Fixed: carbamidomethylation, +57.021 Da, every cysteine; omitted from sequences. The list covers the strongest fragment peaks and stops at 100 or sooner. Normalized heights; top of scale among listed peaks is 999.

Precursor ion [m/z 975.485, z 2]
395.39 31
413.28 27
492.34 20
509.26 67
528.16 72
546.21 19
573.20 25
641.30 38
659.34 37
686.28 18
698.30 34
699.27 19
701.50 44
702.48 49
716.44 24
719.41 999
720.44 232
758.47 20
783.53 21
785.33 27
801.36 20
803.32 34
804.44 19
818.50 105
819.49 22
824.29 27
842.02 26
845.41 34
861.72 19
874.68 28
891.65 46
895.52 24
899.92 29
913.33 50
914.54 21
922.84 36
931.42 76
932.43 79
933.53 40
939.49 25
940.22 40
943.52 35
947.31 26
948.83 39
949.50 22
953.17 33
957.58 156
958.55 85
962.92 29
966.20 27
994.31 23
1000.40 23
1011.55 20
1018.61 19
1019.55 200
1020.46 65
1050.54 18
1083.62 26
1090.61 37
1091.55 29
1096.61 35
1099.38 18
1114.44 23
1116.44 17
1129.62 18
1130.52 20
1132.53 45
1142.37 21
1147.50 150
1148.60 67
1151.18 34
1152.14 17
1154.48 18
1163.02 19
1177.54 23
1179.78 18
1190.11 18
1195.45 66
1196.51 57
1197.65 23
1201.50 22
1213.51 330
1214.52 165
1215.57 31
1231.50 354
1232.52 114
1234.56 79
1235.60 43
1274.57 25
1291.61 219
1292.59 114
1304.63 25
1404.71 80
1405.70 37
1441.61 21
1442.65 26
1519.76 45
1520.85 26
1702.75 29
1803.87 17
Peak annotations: y(4) = 509.26, y(6) = 719.41, y(7) = 818.50, y(8) = 932.43, y(9) = 1019.55, y(10) = 1090.61, y(11) = 1147.50, y(12) = 1234.56, y(13) = 1291.61, y(14) = 1404.71, y(15) = 1519.76, y(17)++ = 845.41, b(5) = 546.21, b(6) = 659.34, b(7) = 716.44, b(8) = 803.32, b(10) = 931.42, b(12) = 1132.53, b(13) = 1231.50, b(15) = 1441.61, b(17) = 1702.75, y(13)-NH3 = 1274.57, b(4)-H2O = 413.28, b(5)-H2O = 528.16, b(6)-H2O = 641.30, b(7)-H2O = 698.30, b(8)-H2O = 785.33, b(10)-H2O = 913.33, b(11)-H2O = 1000.40, b(12)-H2O = 1114.44, b(13)-H2O = 1213.51, b(7)-H2O isotope = 699.27, y(6) isotope = 720.44, b(8) isotope = 804.44, y(7) isotope = 819.49, y(8) isotope = 933.53, y(9) isotope = 1020.46, y(10) isotope = 1091.55, y(11) isotope = 1148.60, b(13) isotope = 1232.52, y(12) isotope = 1235.60, y(13) isotope = 1292.59, y(14) isotope = 1405.70, y(15) isotope = 1520.85
Match: EMGLDLGSGASNVPINFTK (99%)
Modifications: none; Calculated monoisotopic mass: 1948.9564 Da; Bond coverage: 13 of 18; Observed mass: 1948.955 Da; Residues whose order the peaks leave open: E1-M2, G3-L4, P14-I15, N16-F17, T18-K19

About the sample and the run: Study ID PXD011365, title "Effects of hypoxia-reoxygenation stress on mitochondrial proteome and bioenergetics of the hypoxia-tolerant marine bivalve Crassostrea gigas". Source organism: Magallana gigas. Experimental condition: material: gill mitochondria; extract: phosphoprotein-enriched mitochondrial proteins. Protease: trypsin. Expect fragment mass errors of up to 0.5 m/z.